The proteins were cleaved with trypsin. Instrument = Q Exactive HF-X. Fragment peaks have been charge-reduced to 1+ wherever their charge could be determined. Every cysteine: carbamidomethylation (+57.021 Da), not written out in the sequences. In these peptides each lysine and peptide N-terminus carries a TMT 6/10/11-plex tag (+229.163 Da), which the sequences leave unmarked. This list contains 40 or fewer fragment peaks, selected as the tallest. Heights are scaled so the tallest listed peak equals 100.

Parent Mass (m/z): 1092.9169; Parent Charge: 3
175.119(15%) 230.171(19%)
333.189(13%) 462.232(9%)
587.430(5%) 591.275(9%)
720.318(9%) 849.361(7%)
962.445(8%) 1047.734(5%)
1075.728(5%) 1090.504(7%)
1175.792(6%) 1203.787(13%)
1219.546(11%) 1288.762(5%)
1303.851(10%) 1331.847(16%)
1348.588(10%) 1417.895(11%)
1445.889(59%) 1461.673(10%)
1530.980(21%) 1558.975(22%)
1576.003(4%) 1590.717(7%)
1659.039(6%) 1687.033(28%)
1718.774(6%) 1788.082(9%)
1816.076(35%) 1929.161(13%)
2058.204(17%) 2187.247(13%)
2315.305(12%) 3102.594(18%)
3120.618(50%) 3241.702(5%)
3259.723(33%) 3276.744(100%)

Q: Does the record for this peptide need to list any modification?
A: Negative.

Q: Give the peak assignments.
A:
* 175.119 = y1
* 230.171 = cleaved tag
* 333.189 = y3
* 462.232 = y4
* 587.430 = b1
* 591.275 = y5
* 720.318 = y6
* 849.361 = y7
* 962.445 = y8
* 1047.734 = a3
* 1075.728 = b3
* 1090.504 = y9
* 1175.792 = a4
* 1203.787 = b4
* 1219.546 = y10
* 1303.851 = a5
* 1331.847 = b5
* 1348.588 = y11
* 1417.895 = a6
* 1445.889 = b6
* 1461.673 = y12
* 1530.980 = a7
* 1558.975 = b7
* 1590.717 = y13
* 1659.039 = a8
* 1687.033 = b8
* 1718.774 = y14
* 1788.082 = a9
* 1816.076 = b9
* 1929.161 = b10
* 2058.204 = b11
* 2187.247 = b12
* 2315.305 = b13
* 3276.744 = p

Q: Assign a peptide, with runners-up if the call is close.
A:
1) KKMQQNIQELEEQLEEEESAR (99%)

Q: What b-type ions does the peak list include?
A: b1, b3, b4, b5, b6, b7, b8, b9, b10, b11, b12 and b13.

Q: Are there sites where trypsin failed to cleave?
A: It contains 2, located after K1 and K2.

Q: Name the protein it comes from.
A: Myosin-9 (MYH9, P35579), residues 939 to 959.

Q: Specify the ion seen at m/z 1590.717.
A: m/z 1590.717 corresponds to y13, i.e. the last 13 residues (ELEEQLEEEESAR), charge 1+.